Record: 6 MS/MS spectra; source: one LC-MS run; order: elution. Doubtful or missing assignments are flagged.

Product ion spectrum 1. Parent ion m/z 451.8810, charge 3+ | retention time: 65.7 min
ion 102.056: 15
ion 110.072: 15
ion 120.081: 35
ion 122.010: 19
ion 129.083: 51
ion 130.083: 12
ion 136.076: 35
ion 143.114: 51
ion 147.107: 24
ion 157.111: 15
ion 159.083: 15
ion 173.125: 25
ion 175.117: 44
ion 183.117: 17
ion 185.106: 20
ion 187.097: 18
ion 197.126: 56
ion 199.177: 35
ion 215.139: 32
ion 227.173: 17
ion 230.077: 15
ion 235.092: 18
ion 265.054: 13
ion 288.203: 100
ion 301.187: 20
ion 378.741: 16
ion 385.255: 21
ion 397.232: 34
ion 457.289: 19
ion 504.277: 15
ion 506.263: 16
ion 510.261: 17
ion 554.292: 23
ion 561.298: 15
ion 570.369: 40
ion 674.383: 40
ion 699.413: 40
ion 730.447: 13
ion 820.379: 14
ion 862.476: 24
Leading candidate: LC(mmts)DNYEIRPGK
Est. probability: 0.99
Formula: C57H92N16O18S2; Monoisotopic mass: 1352.6217 Da; Mass error: -0.4 ppm; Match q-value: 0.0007; Source protein: Heteroous nuclear ribonucleoprotein R (HNRNPR, A0A8V0YGA1); Stretches of unproven order: L1-N4, P9-K11
Peaks accounted for: 102.056 (immonium E); 136.076 (immonium Y); 235.092 (a2); 301.187 (y3); 457.289 (y4); 570.369 (y5); 699.413 (y6); 862.476 (y7)

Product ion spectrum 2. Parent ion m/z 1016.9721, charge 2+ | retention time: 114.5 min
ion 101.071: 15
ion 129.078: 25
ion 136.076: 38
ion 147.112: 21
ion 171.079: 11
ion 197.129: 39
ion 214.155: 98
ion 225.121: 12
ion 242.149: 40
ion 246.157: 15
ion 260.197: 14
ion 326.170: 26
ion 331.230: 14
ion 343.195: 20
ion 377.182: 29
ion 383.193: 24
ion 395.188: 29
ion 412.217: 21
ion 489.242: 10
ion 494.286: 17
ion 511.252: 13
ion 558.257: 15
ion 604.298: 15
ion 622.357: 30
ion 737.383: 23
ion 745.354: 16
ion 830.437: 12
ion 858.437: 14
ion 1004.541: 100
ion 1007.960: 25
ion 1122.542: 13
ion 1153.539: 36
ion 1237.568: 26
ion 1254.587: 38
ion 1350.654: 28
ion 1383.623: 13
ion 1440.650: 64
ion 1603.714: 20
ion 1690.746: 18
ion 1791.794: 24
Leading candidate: QITSYGETC(mmts)PGLDQYAIK
Est. probability: 0.99
Formula: C88H137N21O30S2; Monoisotopic mass: 2031.9282 Da; Mass error: +0.7 ppm; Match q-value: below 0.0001; Source protein: T-complex protein 1 subunit theta (CCT8, Q6EE31); Stretches of unproven order: Q1-I2, P10-L12, Q14-Y15
Peaks accounted for: 101.071 (a1); 136.076 (immonium Y); 147.112 (y1); 214.155 (a2); 225.121 (b2-NH3); 242.149 (b2); 260.197 (y2); 326.170 (b3-NH3); 331.230 (y3); 343.195 (b3); 383.193 (internal PGLD); 412.217 (b4-H2O); 511.252 (internal PGLDQ); 622.357 (y5); 737.383 (y6); 1004.541 (y9); 1007.960 (parent-H2O^2); 1153.539 (y10); 1237.568 (y11-NH3); 1254.587 (y11); 1383.623 (y12); 1440.650 (y13); 1603.714 (y14); 1690.746 (y15); 1791.794 (y16)
Another precursor seems to contribute: C(mmts)EDTSVIDYELIDQDAR/2 at m/z 1015.94, with 246.157 (y2); 489.242 (y4); 830.437 (y7); 1122.542 (y9); 1350.654 (y11)

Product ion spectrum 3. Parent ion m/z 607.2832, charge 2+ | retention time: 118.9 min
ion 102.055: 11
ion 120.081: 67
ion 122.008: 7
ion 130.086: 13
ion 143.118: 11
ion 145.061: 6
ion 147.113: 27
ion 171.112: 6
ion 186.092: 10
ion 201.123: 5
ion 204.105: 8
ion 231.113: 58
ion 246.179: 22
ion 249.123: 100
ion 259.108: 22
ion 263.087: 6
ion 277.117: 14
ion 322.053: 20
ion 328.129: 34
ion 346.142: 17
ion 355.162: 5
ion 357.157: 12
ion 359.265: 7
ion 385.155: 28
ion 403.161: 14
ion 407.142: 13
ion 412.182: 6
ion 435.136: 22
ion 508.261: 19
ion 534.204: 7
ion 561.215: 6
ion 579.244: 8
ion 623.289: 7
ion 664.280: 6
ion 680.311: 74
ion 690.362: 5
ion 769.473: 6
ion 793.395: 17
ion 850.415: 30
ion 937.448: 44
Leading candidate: EFSGLGDC(mmts)LVK
Est. probability: 0.99
Formula: C52H84N12O17S2; Monoisotopic mass: 1212.5519 Da; Mass error: -0.0 ppm; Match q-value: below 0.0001; Stretches of unproven order: E1-F2
Peaks accounted for: 102.055 (a1); 120.081 (immonium F); 130.086 (y1-NH3); 143.118 (internal GL-CO); 145.061 (internal SG); 147.113 (y1); 171.112 (internal GL); 246.179 (y2); 249.123 (a2); 259.108 (b2-H2O); 263.087 (internal C(mmts)L); 277.117 (b2); 322.053 (internal GDC(mmts)); 346.142 (b3-H2O); 359.265 (y3); 403.161 (b4-H2O); 435.136 (internal LGDC(mmts)); 508.261 (y4); 623.289 (y5); 680.311 (y6); 793.395 (y7); 850.415 (y8); 937.448 (y9)

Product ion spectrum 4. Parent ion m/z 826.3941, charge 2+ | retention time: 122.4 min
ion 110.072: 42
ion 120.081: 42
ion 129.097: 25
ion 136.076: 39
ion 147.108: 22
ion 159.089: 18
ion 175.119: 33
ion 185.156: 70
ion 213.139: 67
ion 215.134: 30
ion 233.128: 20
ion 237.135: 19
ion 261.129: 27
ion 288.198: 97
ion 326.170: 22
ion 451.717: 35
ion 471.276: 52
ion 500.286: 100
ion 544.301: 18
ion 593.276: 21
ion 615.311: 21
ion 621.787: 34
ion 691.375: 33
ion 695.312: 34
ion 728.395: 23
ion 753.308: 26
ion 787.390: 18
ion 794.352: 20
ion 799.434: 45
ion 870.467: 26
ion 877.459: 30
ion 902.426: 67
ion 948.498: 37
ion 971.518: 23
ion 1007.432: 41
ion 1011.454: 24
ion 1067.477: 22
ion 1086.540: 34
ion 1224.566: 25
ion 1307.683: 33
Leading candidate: EILGTAQSVGC(mmts)SIDGR
Est. probability: 0.60
Peaks accounted for: 175.119 (y1); 753.308 (y7); 1067.477 (y10)

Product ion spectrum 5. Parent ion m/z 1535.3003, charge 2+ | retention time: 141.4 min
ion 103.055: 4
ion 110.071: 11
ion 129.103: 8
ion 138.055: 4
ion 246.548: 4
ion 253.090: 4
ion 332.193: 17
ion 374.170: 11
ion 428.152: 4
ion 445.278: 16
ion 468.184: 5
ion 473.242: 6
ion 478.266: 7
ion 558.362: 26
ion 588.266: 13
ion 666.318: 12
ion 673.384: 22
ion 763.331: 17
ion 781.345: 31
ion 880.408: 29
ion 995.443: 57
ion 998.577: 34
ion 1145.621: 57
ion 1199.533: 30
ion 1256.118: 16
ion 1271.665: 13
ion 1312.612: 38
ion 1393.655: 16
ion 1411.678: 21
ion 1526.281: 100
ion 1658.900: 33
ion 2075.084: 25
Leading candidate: ELASQHDVDGFLVGGASLKPEFVDIINAK
Est. probability: 0.90
Formula: C138H217N35O44; Monoisotopic mass: 3068.5819 Da; Mass error: +1.4 ppm; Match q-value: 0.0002; Source protein: Triosephosphate isomerase (TPI1, P00940); Stretches of unproven order: E1-H6, G10-F11, G14-K19, P20-V23, N27-K29
Peaks accounted for: 110.071 (immonium H); 129.103 (y1-H2O); 253.090 (internal HD); 332.193 (y3); 374.170 (internal PEF); 445.278 (y4); 468.184 (internal SQHD); 558.362 (y5); 588.266 (internal PEFVD); 666.318 (b6); 673.384 (y6); 763.331 (b7-H2O); 781.345 (b7); 880.408 (b8); 995.443 (b9); 1145.621 (y10); 1199.533 (b11); 1312.612 (b12); 1393.655 (b13-H2O); 1411.678 (b13); 1526.281 (parent-H2O^2); 1658.900 (y16)

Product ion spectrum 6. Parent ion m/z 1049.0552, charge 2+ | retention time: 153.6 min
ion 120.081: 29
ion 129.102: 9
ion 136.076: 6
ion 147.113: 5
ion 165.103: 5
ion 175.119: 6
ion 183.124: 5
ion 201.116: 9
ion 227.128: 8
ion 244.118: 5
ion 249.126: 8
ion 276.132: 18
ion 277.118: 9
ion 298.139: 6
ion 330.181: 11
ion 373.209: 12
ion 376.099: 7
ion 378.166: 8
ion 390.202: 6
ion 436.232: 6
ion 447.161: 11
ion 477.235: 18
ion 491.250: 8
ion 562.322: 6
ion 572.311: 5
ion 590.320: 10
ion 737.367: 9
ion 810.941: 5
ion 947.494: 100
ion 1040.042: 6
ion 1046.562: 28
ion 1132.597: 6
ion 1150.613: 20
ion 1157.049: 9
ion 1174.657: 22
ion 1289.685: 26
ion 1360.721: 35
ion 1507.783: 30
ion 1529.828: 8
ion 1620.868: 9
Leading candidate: VTFELFADKVPITAENFR
Est. probability: 0.99
Formula: C98H149N23O28; Monoisotopic mass: 2096.0942 Da; Mass error: +0.8 ppm; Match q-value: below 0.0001; Source protein: Peptidyl-prolyl cis-trans isomerase (D0EKR3); Stretches of unproven order: V1-E4, P11-E15, N16-F17
Peaks accounted for: 120.081 (immonium F); 175.119 (y1); 277.118 (internal FE); 330.181 (b3-H2O); 378.166 (internal TFE); 390.202 (internal FEL); 436.232 (y3); 477.235 (b4); 491.250 (internal TFEL); 562.322 (a5); 572.311 (b5-H2O); 590.320 (b5); 810.941 (y14^2); 947.494 (y8); 1040.042 (parent-H2O^2); 1046.562 (y9); 1132.597 (b10-H2O); 1150.613 (b10); 1174.657 (y10); 1289.685 (y11); 1360.721 (y12); 1507.783 (y13); 1620.868 (y14)

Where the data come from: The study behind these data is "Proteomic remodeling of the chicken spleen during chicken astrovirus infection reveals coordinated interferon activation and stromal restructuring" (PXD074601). The sample material stems from Gallus gallus. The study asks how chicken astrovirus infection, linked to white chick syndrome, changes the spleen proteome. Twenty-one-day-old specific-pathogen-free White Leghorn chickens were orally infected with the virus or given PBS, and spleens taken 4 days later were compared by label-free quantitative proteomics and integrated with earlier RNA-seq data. Sample conditions: strain: specific-pathogen-free White Leghorn; material: spleen; time: 4 days post-infection. The peptides result from digestion with trypsin. Run on Q Exactive.